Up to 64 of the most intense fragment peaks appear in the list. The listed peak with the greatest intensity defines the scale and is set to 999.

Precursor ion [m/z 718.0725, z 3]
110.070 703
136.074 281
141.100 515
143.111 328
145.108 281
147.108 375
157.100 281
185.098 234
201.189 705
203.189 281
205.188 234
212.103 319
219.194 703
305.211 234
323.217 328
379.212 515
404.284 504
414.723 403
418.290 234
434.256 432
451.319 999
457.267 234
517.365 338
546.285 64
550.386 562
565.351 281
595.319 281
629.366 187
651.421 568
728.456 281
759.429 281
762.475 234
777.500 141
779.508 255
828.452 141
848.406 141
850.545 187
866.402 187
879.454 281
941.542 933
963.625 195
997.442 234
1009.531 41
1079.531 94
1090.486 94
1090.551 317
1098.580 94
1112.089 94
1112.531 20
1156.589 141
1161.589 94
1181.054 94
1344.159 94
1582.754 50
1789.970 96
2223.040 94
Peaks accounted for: 110.070 (H immonium), 305.211 (cleaved tag), 379.212 (b4++), 414.723 (b5++), 451.319 (y1), 550.386 (y2), 651.421 (y3), 762.475 (y4-NH3), 779.508 (y4), 828.452 (b5), 850.545 (y5), 941.542 (b6), 963.625 (y6), 1090.551 (b7)
Top hit: [+304.2054]-SLHDALC[+45.9877]VLAQTVK[+304.2054] (prob. 0.99)
Chemical formula: C80[13C]14H162N24[15N]2O26S2
Monoisotopic mass: 2151.2005 Da
Matched intensity: 38%
Cleavages seen: 10 of 13
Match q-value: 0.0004
Protein: T-complex protein 1 subunit beta (CCT2, P78371)
Protein positions: 389-402

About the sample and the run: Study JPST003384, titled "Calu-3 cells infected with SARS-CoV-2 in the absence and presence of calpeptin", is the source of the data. Sample from Homo sapiens. Sample conditions: strain: Calu-3; material: cells. Protease for the digest: trypsin. Measurements were performed with TripleTOF 5600 as the instrument.